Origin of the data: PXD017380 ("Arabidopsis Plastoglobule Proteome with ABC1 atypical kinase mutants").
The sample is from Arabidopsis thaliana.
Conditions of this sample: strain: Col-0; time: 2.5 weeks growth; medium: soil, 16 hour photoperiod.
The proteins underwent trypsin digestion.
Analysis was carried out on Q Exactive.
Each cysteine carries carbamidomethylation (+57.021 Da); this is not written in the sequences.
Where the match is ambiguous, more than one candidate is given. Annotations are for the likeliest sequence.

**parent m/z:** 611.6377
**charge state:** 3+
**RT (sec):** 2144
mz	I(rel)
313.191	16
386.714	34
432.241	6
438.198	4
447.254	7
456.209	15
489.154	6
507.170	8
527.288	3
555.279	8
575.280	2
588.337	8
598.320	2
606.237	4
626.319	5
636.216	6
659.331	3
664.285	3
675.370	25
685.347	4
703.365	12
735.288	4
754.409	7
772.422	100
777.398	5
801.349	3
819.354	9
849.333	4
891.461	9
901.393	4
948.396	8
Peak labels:
| m/z | ion |
|---|---|
| 313.191 | b3+ |
| 386.714 | y8++ |
| 432.241 | y4+ |
| 456.209 | int PSGVD |
| 507.170 | int FDED |
| 555.279 | int PSGVDV |
| 575.280 | b5+ |
| 588.337 | y6+ |
| 675.370 | y7+ |
| 754.409 | y8-H2O+ |
| 772.422 | y8+ |
| 801.349 | b7-H2O+ |
| 819.354 | b7+ |
| 948.396 | b8+ |
Hits:
- NVVFDEDEIPSGVDVAK (0.99)
Formula: C80H125N19O30; Error: +4.0 ppm; Intensity explained: 75%; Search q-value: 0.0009; Organism: Arabidopsis thaliana; Measured neutral mass: 1831.891 Da; Order not shown by the fragments: N1-V3, F4-D5, E6-D7, G12-V13, D14-K17